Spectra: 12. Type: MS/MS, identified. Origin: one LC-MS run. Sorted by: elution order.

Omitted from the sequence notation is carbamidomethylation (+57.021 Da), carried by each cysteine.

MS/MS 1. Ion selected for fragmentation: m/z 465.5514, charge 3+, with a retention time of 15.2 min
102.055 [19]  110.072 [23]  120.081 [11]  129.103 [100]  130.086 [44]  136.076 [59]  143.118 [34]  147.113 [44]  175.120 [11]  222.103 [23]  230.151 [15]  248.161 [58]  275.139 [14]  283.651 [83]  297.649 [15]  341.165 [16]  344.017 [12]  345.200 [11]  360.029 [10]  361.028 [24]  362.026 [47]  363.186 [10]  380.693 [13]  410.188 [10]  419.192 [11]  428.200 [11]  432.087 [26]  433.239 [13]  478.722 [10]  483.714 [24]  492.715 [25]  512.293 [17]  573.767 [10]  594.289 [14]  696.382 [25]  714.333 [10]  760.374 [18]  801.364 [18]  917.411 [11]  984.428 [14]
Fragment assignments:
- y1 +K, 147.11
- y2 +T, 248.16
- y6, 714.33
- y7 +S, 801.36
- b4, 594.29
- b4^2+, 297.65
- b5^2+ +S, 341.17
- b7^2+ +SS, 428.20
- b8 +E, 984.43
- b8^2+, 492.72
- y1-H2O, 129.10
- y1-NH3, 130.09
- y2-H2O, 230.15
- b7-H2O^2+, 419.19
- b8-H2O^2+, 483.71
- immonium E, 102.06
- immonium H, 110.07
- immonium Y, 136.08
Top hit: RNWHSSSEYTK
Probability correct: 99%
Formula: C60H87N19O20 | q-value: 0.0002 | Observed mass: 1393.632 Da | Order not fixed by the main ion series: R1-H4

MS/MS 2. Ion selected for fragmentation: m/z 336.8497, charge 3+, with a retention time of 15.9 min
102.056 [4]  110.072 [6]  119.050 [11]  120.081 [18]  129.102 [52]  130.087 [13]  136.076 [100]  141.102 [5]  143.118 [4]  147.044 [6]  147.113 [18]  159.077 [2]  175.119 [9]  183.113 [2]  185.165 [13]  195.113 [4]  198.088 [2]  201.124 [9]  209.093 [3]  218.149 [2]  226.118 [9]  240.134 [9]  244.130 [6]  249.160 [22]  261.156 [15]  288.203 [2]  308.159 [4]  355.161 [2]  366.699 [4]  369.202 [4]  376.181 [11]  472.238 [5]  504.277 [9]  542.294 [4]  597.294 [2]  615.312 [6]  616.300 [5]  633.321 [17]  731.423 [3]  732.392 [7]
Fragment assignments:
- y1 +K, 147.11
- y2 +N, 261.16
- y3 +D, 376.18
- y4 +K, 504.28
- y5 +E, 633.32
- y6 +V, 732.39
- y6^2+, 366.70
- y1-H2O, 129.10
- y1-NH3, 130.09
- y2-NH3, 244.13
- y5-H2O, 615.31
- y5-NH3, 616.30
- y5-H2O^2+, 308.16
- a2, 249.16
- internal VEKD, 472.24
- immonium E, 102.06
- immonium Y, 136.08
Top hit: YIVEKDNK
Probability correct: 99%
Formula: C45H73N11O15 | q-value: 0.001 | Observed mass: 1007.527 Da | Order not fixed by the main ion series: Y1-I2

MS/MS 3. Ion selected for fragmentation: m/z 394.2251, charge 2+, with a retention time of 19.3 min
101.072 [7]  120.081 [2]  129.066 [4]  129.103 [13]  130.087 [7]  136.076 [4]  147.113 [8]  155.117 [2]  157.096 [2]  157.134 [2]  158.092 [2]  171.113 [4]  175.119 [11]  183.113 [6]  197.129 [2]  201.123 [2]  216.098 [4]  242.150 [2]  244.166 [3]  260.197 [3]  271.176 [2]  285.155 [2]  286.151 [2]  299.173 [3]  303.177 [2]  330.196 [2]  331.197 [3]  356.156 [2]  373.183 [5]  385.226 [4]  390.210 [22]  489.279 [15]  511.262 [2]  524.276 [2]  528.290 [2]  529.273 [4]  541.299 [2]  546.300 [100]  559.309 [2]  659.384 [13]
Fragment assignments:
- y1 +R, 175.12
- y2 +Q, 303.18
- y3 +S, 390.21
- y4 +V, 489.28
- y5 +G, 546.30
- y6 +I, 659.38
- y6^2+, 330.20
- b2 +GA, 129.07
- b3 +I, 242.15
- b4 +G, 299.17
- y1-NH3, 158.09
- y2-NH3, 286.15
- y3-NH3, 373.18
- y5-H2O, 528.29
- y5-NH3, 529.27
- a2, 101.07
- a4, 271.18
- internal GV-CO, 129.10
- internal GV, 157.10
- internal IG, 171.11
- internal SQ, 216.10
Top hit: GAIGVSQR
Probability correct: 99%
Formula: C32H58N12O11 | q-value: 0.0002 | Observed mass: 786.436 Da | Order not fixed by the main ion series: G1-A2

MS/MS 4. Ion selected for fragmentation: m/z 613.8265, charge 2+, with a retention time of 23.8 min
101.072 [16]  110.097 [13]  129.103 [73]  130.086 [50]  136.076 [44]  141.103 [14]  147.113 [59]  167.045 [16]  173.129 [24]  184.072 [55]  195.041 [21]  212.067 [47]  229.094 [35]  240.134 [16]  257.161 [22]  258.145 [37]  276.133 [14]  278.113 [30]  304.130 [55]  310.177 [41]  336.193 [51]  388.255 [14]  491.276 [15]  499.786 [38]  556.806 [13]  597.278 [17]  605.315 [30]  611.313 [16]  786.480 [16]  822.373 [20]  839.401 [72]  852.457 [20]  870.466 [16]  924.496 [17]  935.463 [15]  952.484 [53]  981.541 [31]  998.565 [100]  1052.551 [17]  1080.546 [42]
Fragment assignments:
- y1 +K, 147.11
- y3 +LQ, 388.26
- y6 +RIE, 786.48
- y8 +PD, 998.57
- y8^2+, 499.79
- y9^2+ +N, 556.81
- b2 +NN, 229.09
- b5 +PDR, 597.28
- b7 +IE, 839.40
- b8 +L, 952.48
- b9 +Q, 1080.55
- y1-H2O, 129.10
- y1-NH3, 130.09
- y2-H2O, 257.16
- y2-NH3, 258.15
- y8-NH3, 981.54
- y8-NH3^2+, 491.28
- b2-NH3, 212.07
- b7-NH3, 822.37
- b8-NH3, 935.46
- a8, 924.50
- a9, 1052.55
- parent-NH3^2+, 605.32
- internal PDRIE, 611.31
- immonium Q, 101.07
Top hit: NNPDRIELQK
Probability correct: 99%
Formula: C51H87N17O18 | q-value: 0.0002 | Observed mass: 1225.638 Da | Order not fixed by the main ion series: P3-D4, I6-E7

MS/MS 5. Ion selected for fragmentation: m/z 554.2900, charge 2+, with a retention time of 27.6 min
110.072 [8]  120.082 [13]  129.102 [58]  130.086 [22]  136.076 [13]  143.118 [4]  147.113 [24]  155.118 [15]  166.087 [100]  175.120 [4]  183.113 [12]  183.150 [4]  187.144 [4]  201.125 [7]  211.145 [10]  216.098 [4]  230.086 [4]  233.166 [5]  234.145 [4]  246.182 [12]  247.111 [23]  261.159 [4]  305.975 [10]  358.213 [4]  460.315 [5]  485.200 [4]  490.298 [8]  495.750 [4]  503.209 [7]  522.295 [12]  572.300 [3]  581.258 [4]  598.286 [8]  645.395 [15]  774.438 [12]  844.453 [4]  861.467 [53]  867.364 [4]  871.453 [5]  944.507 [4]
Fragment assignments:
- y1 +K, 147.11
- y2 +V, 246.18
- y4 +TL, 460.32
- y6 +AN, 645.40
- y7 +E, 774.44
- y8 +S, 861.47
- b2 +VM(+15.99), 247.11
- y1-H2O, 129.10
- y1-NH3, 130.09
- y8-NH3, 844.45
- y9-CH4SO, 944.51
- y9-H2O^2+, 495.75
- b2-CH4SO, 183.11
- parent-CH4SO^2+, 522.30
Top hit: VM(+15.99)SEANTLVK
Probability correct: 99%
Formula: C46H82N12O17S | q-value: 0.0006 | Observed mass: 1106.565 Da | Order not fixed by the main ion series: V1-M2, A5-N6, T7-L8

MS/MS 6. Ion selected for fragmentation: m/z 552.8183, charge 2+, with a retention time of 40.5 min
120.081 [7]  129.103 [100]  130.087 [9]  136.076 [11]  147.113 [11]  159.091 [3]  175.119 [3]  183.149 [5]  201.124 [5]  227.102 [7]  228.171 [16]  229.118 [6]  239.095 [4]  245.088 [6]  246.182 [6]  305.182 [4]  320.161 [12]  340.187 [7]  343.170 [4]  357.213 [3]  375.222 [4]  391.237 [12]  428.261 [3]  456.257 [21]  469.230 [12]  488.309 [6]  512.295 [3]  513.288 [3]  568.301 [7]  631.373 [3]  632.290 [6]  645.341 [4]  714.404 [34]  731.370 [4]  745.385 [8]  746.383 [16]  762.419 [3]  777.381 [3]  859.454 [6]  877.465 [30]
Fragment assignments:
- y1 +K, 147.11
- y2 +V, 246.18
- y3 +E, 375.22
- y4 +I, 488.31
- y6 +PE, 714.40
- y7 +Y, 877.47
- b2 +VK, 228.17
- b3 +Y, 391.24
- b7, 859.45
- y1-H2O, 129.10
- y1-NH3, 130.09
- y3-H2O, 357.21
- internal PEI, 340.19
- internal PEIE, 469.23
- internal PEIEV, 568.30
- immonium Y, 136.08
Top hit: VKYPEIEVK
Probability correct: 99%
Formula: C52H85N11O15 | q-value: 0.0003 | Observed mass: 1103.622 Da | Order not fixed by the main ion series: V1-K2, P4-E5

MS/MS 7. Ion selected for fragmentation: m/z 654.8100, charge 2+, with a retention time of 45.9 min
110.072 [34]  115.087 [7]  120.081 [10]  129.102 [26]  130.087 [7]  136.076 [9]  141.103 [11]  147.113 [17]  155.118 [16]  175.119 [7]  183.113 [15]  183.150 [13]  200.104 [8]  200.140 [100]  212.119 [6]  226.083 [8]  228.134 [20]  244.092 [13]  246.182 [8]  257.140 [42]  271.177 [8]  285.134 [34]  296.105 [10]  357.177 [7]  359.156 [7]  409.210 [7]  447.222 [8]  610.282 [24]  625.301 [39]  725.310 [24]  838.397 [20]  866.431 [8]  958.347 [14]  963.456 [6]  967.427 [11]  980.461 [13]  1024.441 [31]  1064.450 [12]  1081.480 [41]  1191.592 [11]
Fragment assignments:
- y1 +K, 147.11
- y3 +FD, 409.21
- y5 +SN, 610.28
- y6 +D, 725.31
- y7 +L, 838.40
- y8 +E, 967.43
- y9 +N, 1081.48
- b2 +NI, 228.13
- y1-H2O, 129.10
- y1-NH3, 130.09
- y9-NH3, 1064.45
- a2, 200.14
- internal NE-H2O, 226.08
- internal NE, 244.09
- internal INE, 357.18
- immonium F, 120.08
Top hit: NINELDSNFDK
Probability correct: 99%
Formula: C55H85N15O22 | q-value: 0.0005 | Observed mass: 1307.605 Da | Order not fixed by the main ion series: N1-I2, S7-N8, F9-D10

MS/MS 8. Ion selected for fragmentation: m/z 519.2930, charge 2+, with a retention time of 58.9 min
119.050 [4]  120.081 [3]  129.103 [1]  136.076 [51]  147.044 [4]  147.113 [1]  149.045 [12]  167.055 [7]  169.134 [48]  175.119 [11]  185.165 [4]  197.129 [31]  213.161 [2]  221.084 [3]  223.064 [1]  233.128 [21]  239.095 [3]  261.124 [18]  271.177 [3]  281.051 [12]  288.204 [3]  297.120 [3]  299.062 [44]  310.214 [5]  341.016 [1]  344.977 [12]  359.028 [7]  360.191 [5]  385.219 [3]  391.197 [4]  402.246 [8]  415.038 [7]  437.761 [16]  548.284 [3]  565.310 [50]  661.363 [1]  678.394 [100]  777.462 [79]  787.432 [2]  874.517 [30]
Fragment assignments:
- y1 +R, 175.12
- y2 +I, 288.20
- y3 +N, 402.25
- y4 +Y, 565.31
- y5 +I, 678.39
- y6 +V, 777.46
- y7 +P, 874.52
- y7^2+, 437.76
- b2 +YP, 261.12
- b3 +V, 360.19
- y2-NH3, 271.18
- y3-NH3, 385.22
- y4-NH3, 548.28
- y5-NH3, 661.36
- a2, 233.13
- internal PV-CO, 169.13
- internal VI-CO, 185.17
- internal PV, 197.13
- internal VI, 213.16
- internal PVI, 310.21
- internal IYN, 391.20
- immonium Y, 136.08
Top hit: YPVIYNIR
Probability correct: 99%
Formula: C50H76N12O12 | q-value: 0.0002 | Observed mass: 1036.571 Da | Order not fixed by the main ion series: none

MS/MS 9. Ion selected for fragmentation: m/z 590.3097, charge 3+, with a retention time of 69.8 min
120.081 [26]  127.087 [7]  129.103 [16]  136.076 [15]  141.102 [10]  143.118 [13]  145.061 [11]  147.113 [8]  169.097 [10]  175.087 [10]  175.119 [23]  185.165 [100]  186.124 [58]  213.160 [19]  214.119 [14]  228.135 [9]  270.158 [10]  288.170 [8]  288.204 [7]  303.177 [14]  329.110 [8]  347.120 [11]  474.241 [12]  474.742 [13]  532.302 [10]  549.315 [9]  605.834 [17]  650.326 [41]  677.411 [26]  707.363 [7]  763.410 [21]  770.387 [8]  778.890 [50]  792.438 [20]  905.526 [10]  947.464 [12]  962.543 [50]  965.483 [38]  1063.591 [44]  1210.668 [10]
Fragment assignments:
- y1 +R, 175.12
- y2 +I, 288.20
- y4 +NF, 549.32
- y5 +K, 677.41
- y6 +D, 792.44
- y7 +L, 905.53
- y8 +G, 962.54
- y9 +T, 1063.59
- y9^2+, 532.30
- y10 +F, 1210.67
- y10^2+, 605.83
- y14^2+, 778.89
- b2 +VI, 213.16
- a2, 185.17
- internal SG, 145.06
- internal SGSD, 347.12
- immonium F, 120.08
Top hit: VISGSDFTGLDKNFIR
Probability correct: 99%
Formula: C79H125N21O25 | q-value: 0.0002 | Observed mass: 1767.907 Da | Order not fixed by the main ion series: V1-I2, S3-D6, N13-F14

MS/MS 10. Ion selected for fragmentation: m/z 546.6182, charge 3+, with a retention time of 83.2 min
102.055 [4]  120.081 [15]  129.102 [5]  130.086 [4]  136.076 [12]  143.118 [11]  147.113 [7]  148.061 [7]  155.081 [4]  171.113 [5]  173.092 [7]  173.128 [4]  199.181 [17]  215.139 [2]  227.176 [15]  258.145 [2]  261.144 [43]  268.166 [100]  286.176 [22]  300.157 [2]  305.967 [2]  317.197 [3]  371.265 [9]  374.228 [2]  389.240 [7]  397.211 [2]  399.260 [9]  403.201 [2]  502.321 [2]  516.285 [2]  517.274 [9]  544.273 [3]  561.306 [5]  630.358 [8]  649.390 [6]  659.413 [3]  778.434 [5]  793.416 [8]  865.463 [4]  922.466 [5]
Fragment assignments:
- y1 +K, 147.11
- y3 +LE, 389.24
- y4 +L, 502.32
- y5 +F, 649.39
- y6 +E, 778.43
- y7 +S, 865.46
- b4, 397.21
- b5 +F, 544.27
- y1-H2O, 129.10
- y1-NH3, 130.09
- y2-H2O, 258.15
- immonium E, 102.06
- immonium F, 120.08
Top hit: LPEGFQTSEFLLEK
Probability correct: 90%
Formula: C76H116N16O24 | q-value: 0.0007 | Observed mass: 1636.833 Da | Order not fixed by the main ion series: L1-G4, Q6-T7, L12-E13
Likely co-fragmented peptide: GIEYLAEAAR (2+), giving b2 171.11, b3 300.16, y5 517.27, y6 630.36, y7 793.42, y8 922.47

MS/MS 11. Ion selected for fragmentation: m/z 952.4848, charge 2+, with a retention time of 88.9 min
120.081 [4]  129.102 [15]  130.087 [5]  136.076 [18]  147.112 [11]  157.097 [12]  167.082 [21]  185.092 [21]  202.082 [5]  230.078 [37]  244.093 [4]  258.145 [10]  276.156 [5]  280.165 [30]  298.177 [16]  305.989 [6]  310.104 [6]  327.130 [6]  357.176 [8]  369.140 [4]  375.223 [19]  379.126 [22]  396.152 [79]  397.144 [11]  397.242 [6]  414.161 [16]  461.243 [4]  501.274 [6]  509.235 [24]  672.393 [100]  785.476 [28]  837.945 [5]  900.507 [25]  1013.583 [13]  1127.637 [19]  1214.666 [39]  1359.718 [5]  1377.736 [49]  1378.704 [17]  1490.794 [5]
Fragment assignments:
- y1 +K, 147.11
- y2 +E, 276.16
- y3 +V, 375.22
- y6 +PSI, 672.39
- y7 +L, 785.48
- y8 +D, 900.51
- y9 +L, 1013.58
- y10 +N, 1127.64
- y11 +S, 1214.67
- y12 +Y, 1377.74
- y13 +I, 1490.79
- y15^2+ +PS, 837.95
- b2 +DN, 230.08
- b3 +P, 327.13
- b4 +S, 414.16
- y1-H2O, 129.10
- y1-NH3, 130.09
- y2-H2O, 258.15
- y12-H2O, 1359.72
- b3-NH3, 310.10
- b4-H2O, 396.15
- b5-H2O, 509.24
- a2, 202.08
- internal PS-CO, 157.10
- internal PS-H2O, 167.08
- internal PS, 185.09
- internal PSI-H2O, 280.17
- internal PSI, 298.18
- internal PSIV, 397.24
- internal PSIY, 461.24
- immonium Y, 136.08
Top hit: DNPSIYSNLDLPSIVEK
Probability correct: 99%
Formula: C84H134N20O30 | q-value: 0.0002 | Observed mass: 1902.955 Da | Order not fixed by the main ion series: D1-N2, P12-I14

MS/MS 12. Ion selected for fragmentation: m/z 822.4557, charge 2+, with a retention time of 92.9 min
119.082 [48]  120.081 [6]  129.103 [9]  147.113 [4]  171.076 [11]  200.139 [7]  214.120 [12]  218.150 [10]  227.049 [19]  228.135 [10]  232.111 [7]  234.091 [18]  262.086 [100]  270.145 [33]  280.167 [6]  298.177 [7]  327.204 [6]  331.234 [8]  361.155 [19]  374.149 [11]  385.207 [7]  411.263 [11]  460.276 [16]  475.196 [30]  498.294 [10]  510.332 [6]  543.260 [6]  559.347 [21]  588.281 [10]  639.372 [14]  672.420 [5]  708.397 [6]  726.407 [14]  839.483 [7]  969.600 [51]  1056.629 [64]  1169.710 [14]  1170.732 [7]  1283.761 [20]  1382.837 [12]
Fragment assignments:
- y1 +K, 147.11
- y2 +A, 218.15
- y3 +L, 331.23
- y4 +E, 460.28
- y5 +V, 559.35
- y9, 969.60
- y10 +S, 1056.63
- y11 +I, 1169.71
- y12 +N, 1283.76
- y13 +V, 1382.84
- b2 +TC, 262.09
- b3 +V, 361.16
- b4 +N, 475.20
- b5 +I, 588.28
- y1-H2O, 129.10
- y2-H2O, 200.14
- a2, 234.09
- internal VN, 214.12
- internal NI, 228.14
- internal ISP-H2O, 280.17
- internal ISP, 298.18
- internal VNI, 327.20
- internal CVN, 374.15
- internal ISPS, 385.21
- internal PSLI, 411.26
- internal PSLIV, 510.33
- internal PSLIVE, 639.37
Top hit: TCVNISPSLIVELAK
Probability correct: 99%
Formula: C72H126N18O23S | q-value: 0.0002 | Observed mass: 1642.897 Da | Order not fixed by the main ion series: T1-C2, P7-I10

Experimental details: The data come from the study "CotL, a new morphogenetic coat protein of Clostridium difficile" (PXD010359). The biological source of the sample is Clostridioides difficile 630. The study characterises CotL, a spore coat protein of Clostridioides difficile needed for assembly of the spore coat and exosporium. Shotgun proteomics of purified spores was used to identify spore proteins. Only one run, from strain 630 spores, is deposited here. Conditions of this sample: strain: 630; material: spores; extract: total spore proteins, urea 8 M. Enzyme used for proteolysis: trypsin. Mass spectrometer Q Exactive HF, fragmentation HCD.